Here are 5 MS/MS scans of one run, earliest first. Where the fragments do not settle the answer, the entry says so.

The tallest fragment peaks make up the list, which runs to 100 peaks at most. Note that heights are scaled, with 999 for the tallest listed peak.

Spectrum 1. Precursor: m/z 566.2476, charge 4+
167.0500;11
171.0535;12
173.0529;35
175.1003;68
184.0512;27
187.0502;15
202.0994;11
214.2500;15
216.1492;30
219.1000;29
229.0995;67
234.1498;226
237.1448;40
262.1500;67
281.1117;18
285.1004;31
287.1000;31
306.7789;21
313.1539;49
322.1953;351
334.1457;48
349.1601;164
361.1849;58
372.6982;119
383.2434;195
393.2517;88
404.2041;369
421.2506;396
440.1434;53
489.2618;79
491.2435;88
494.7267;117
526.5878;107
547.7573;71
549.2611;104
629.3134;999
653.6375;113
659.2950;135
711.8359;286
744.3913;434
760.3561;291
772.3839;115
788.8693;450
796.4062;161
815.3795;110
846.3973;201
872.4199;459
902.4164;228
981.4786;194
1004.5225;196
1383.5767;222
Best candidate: DGNP[Oxidation]GNDGPP[Oxidation]GRDGQP[Oxidation]GHKGER
Confidence: doubtful, 35%
Fragment ions:
b_2: 173.0529
b_3: 287.1000
y_3: 361.1849
b_5-NH3: 440.1434
y_9 2+: 491.2435
y_19 4+: 494.7267
y_19 3+: 659.2950
y_13 2+: 711.8359
y_14 2+: 760.3561
y_15 2+: 788.8693
y_7: 796.4062
y_16 2+: 846.3973
y_9: 981.4786

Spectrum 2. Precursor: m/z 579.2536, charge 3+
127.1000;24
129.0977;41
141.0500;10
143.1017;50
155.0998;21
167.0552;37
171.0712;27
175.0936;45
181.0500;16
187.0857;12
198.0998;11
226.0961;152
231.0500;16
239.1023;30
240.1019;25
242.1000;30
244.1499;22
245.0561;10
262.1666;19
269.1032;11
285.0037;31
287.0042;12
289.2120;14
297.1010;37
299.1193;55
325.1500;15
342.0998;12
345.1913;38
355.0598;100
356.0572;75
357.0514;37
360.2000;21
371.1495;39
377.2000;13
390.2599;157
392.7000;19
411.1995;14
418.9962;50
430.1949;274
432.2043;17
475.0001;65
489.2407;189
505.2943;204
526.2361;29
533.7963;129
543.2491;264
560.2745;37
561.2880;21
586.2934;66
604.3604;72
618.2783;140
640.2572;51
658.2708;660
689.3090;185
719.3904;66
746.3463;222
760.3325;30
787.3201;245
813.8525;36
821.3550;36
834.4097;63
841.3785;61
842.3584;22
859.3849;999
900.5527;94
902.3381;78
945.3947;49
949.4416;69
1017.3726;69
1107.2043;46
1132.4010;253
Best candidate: no peptide assigned

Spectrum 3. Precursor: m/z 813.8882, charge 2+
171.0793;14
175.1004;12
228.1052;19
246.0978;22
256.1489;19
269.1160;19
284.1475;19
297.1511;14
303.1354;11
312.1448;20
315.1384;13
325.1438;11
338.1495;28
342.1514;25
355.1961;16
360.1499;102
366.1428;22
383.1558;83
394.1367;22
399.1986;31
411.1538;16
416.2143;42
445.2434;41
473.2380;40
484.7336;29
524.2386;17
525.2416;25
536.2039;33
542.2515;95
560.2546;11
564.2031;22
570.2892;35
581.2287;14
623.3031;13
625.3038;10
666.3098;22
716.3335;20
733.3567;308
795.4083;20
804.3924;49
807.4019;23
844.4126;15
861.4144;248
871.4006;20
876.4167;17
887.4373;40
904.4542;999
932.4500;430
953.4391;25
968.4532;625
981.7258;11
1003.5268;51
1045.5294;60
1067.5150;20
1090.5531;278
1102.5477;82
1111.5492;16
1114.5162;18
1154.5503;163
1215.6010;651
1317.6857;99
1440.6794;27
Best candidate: [Carbamidomethyl]-STGGISVPGPM[Oxidation]GPSGPR
Confidence: tentative, 55%
Not ruled out: [Carbamidomethyl]-STGGISVPGP[Oxidation]MGPSGPR (doubtful, 10%); [Carbamidomethyl]-STGGISVP[Oxidation]GPMGPSGPR (doubtful, 5%)
Same sequence; the site is what is uncertain.
Fragment ions, taking the likeliest candidate:
b_3: 303.1354
b_4: 360.1499
y_4-NH3: 399.1986
y_4: 416.2143
b_5: 473.2380
y_10 2+: 484.7336
b_6-H2O: 542.2515
b_6: 560.2546
y_6: 570.2892
y_16-NH3 2+: 733.3567
b_9-H2O: 795.4083
y_9-CH4SO: 807.4019
y_9: 871.4006
y_10-CH4SO: 904.4542
y_10: 968.4532
y_11-CH4SO: 1003.5268
y_11: 1067.5150
y_12-CH4SO: 1090.5531
b_12: 1114.5162
y_12: 1154.5503
y_15-CH4SO: 1317.6857

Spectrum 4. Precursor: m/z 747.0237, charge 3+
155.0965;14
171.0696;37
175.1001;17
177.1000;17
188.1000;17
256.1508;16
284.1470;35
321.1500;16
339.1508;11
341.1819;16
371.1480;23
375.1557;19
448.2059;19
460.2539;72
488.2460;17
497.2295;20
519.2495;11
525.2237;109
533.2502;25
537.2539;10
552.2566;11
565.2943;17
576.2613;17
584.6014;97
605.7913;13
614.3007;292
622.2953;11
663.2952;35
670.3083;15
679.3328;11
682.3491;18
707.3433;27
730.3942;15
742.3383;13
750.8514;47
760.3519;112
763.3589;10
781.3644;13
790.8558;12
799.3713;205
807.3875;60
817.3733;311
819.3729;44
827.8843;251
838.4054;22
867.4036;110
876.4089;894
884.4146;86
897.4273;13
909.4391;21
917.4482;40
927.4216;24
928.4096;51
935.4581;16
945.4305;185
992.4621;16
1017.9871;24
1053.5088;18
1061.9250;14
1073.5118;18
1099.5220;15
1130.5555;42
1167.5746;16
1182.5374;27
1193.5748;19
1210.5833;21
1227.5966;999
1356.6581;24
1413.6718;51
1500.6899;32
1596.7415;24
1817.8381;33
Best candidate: GFP[Oxidation]GLPGPSGEPGKQGPSGASGER
Confidence: leaning, 70%
Fragment ions:
a_2: 177.1000
b_4: 375.1557
y_4: 448.2059
a_5: 460.2539
b_5: 488.2460
y_5: 519.2495
int(PGPSGE): 525.2237
y_6: 576.2613
y_13-NH3 2+: 605.7913
y_13 2+: 614.3007
y_7: 663.2952
y_14-NH3 2+: 670.3083
y_15 2+: 707.3433
y_8-H2O: 742.3383
y_16 2+: 750.8514
y_8: 760.3519
y_17-NH3 2+: 790.8558
y_17 2+: 799.3713
y_9: 817.3733
y_18-NH3 2+: 819.3729
y_18 2+: 827.8843
y_19-H2O 2+: 867.4036
y_19 2+: 876.4089
y_10-H2O: 927.4216
y_10-NH3: 928.4096
y_10: 945.4305
y_22 2+: 1017.9871
y_11: 1073.5118
y_12: 1130.5555
y_13-NH3: 1210.5833
y_13: 1227.5966
y_14: 1356.6581
y_15: 1413.6718
y_16: 1500.6899

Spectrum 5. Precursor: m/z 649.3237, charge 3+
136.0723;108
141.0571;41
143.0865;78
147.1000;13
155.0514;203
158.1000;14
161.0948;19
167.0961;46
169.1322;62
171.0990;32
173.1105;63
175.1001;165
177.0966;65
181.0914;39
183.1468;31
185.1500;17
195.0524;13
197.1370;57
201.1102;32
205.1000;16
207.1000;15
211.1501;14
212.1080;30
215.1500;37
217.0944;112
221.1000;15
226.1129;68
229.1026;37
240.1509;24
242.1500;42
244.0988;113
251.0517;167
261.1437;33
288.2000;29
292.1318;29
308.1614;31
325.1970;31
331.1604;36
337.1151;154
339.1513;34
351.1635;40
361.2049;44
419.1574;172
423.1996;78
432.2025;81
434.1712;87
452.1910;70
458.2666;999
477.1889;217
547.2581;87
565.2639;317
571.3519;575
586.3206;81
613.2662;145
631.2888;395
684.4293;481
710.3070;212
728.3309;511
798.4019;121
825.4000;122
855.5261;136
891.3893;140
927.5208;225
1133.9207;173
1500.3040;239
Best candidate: [Carbamidomethyl]-EQHLYYQDQLLPVSR
Confidence: tentative, 60%
Not ruled out: EQH[Carbamidomethyl]LYYQDQLLPVSR (doubtful, 10%)
Same sequence; the site is what is uncertain.
Fragment ions, taking the likeliest candidate:
Imm-Y: 136.0723
int(QL): 242.1500
b_3-H2O: 434.1712
b_3: 452.1910
y_4: 458.2666
b_4-H2O: 547.2581
b_4: 565.2639
y_5: 571.3519
y_6: 684.4293
b_5-H2O: 710.3070
b_5: 728.3309
b_6: 891.3893
y_8: 927.5208

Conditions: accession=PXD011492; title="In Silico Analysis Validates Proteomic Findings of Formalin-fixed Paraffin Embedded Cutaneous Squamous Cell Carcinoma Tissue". Sample species: Homo sapiens. Sample details: material: skin tissue, formalin-fixed paraffin-embedded, laser-capture microdissected; clinical group: normal skin. Proteolysis was carried out with trypsin. The mass spectrometer was LTQ Orbitrap.